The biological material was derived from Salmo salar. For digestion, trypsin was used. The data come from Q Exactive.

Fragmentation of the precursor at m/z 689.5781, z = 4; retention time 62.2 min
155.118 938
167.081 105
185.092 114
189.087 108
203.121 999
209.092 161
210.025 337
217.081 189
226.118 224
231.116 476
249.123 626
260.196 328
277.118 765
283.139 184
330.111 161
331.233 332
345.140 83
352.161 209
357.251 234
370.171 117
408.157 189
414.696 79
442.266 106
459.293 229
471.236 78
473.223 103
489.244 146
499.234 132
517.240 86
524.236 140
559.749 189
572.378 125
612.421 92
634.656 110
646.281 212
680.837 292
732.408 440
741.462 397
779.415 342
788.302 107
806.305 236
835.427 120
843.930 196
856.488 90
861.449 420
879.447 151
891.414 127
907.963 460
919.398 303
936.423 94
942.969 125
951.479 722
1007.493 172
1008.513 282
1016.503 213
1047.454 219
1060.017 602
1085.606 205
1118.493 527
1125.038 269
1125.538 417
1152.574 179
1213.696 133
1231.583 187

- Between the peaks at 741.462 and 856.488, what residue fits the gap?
  The gap is 115.026, which matches aspartate (D), residue mass 115.027.

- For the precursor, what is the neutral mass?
  Neutral mass = 4 × (m/z − 1.00728) = 2754.283 Da.

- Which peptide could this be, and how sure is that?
  VMFEMSESGAETQDKTQDERVPLK
Posterior probability: 99%

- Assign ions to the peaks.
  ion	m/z
a2	203.121
b2	231.116
y2	260.196
TQD internal	345.140
y3	357.251
MFE internal	408.157
y5	612.421
y17(3+)	634.656
y6	741.462
y13(2+)	779.415
y14-NH3(2+)	835.427
y14(2+)	843.930
y7	856.488
y15(2+)	879.447
y16(2+)	907.963
y17-NH3(2+)	942.969
y17(2+)	951.479
y18-NH3(2+)	1007.493
y20(2+)	1125.038
y20(2+) 13C	1125.538
y10	1213.696